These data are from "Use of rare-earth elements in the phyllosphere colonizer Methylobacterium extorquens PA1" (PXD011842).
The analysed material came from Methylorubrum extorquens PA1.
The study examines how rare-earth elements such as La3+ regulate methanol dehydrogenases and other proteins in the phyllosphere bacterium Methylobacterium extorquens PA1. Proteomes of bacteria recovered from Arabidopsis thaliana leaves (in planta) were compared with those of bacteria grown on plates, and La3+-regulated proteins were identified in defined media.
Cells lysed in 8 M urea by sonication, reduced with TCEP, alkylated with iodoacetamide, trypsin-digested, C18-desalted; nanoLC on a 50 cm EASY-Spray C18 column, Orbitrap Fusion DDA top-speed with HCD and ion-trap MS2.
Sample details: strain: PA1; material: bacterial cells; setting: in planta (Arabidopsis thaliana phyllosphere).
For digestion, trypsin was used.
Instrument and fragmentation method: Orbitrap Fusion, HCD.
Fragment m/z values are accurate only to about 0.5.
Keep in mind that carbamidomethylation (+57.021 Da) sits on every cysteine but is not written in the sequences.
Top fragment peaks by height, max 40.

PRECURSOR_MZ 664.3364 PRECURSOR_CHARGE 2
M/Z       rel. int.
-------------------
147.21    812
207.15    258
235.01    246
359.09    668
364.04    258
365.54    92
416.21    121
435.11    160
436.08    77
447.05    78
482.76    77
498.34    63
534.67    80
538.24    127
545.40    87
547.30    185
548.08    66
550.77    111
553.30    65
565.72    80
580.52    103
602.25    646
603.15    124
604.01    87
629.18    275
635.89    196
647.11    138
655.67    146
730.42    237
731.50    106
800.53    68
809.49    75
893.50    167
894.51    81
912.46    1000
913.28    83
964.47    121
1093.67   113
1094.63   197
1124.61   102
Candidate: AYEAYKGEIAGR - 0.99
PTMs: none | Protein: Large ribosomal subunit assembly factor BipA (typA, A0A1S1P7R4) | Organism: Methylorubrum extorquens | Precursor neutral mass: 1326.658 Da | Order not fixed by the main ion series: A1-Y2, I9-R12
Peak assignments: 912.46 b8 | 602.25 y6 | 207.15 a2 | 364.04 b3 | 235.01 b2 | 730.42 y7 | 547.30 y10++ | 893.50 y8 | 435.11 b4 | 538.24 y10-H2O++ | 603.15 y6 isotope | 416.21 y4 | 964.47 y9 | 1093.67 y10 | 731.50 y7 isotope | 545.40 y5 | 913.28 b8 isotope | 894.51 y8 isotope | 447.05 y8++ | 482.76 y9++